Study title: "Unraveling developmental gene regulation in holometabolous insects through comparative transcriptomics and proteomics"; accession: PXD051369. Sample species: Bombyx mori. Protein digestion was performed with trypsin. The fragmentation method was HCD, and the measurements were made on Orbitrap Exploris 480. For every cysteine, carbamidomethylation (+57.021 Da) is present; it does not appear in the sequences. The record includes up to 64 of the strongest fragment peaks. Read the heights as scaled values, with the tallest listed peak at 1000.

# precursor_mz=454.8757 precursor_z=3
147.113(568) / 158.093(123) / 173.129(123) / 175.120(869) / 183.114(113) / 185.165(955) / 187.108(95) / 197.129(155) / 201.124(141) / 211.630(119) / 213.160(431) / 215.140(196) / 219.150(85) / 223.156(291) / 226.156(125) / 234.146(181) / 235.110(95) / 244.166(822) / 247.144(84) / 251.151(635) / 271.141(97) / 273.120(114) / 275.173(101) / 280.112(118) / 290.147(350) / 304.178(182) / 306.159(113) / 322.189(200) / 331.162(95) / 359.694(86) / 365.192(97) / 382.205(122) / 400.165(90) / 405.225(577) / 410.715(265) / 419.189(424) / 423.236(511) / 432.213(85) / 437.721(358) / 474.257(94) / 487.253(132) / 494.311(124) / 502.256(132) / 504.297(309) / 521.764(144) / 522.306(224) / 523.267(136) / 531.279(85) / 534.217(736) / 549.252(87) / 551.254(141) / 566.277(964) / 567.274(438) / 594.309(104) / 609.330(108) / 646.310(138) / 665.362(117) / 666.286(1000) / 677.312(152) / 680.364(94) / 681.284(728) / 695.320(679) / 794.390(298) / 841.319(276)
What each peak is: 158.093 = y1-17, 175.120 = y1, 223.156 = a2, 251.151 = b2, 273.120 = y2-17, 290.147 = y2, 304.178 = b3-18, 322.189 = b3, 405.225 = b4-18, 419.189 = y3, 423.236 = b4, 494.311 = a5, 504.297 = b5-18, 522.306 = b5, 534.217 = y4, 681.284 = y5, 841.319 = y6
First choice: HLATVCFDEDR
ID confidence: 99%
Runners-up: nothing close
Error: +1.4 ppm; Protein's organism: Bombyx mori; Observed mass: 1361.605 Da; Residues whose order the peaks leave open: H1-L2